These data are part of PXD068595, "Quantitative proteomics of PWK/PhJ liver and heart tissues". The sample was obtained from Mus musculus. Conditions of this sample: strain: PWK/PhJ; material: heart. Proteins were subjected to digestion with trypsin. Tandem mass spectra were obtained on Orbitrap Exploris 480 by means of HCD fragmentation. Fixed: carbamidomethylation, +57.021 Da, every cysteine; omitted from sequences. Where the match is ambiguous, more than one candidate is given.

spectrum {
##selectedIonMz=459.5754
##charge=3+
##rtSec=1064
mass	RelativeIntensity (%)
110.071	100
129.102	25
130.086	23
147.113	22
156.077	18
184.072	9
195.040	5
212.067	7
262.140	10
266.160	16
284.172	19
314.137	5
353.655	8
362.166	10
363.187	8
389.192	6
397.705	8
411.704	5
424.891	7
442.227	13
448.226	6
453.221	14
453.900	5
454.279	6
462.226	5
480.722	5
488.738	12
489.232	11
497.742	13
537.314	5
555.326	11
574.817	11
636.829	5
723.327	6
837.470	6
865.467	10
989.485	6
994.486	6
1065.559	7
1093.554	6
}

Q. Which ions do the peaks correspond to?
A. 147.113 (y1) | 284.172 (y2) | 454.279 (y4) | 555.326 (y5) | 574.817 (y10^2+) | 723.327 (b6) | 362.166 (b6^2+) | 411.704 (b7^2+) | 462.226 (b8^2+) | 994.486 (b9) | 497.742 (b9^2+) | 1093.554 (b10) | 129.102 (y1-H2O) | 130.086 (y1-NH3) | 266.160 (y2-H2O) | 537.314 (y5-H2O) | 837.470 (y8-H2O) | 212.067 (b2-NH3) | 353.655 (b6-NH3^2+) | 453.221 (b8-H2O^2+) | 488.738 (b9-H2O^2+) | 489.232 (b9-NH3^2+) | 1065.559 (a10) | 453.900 (p-NH3^3+) | 110.071 (immonium H)

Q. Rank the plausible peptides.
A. NNHRSNVTAVHK - near certain, 99%

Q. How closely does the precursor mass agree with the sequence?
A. The calculated m/z comes out at 459.5762, for an error of -1.8 ppm.

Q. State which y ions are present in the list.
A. y1, y2, y4, y5 and y10.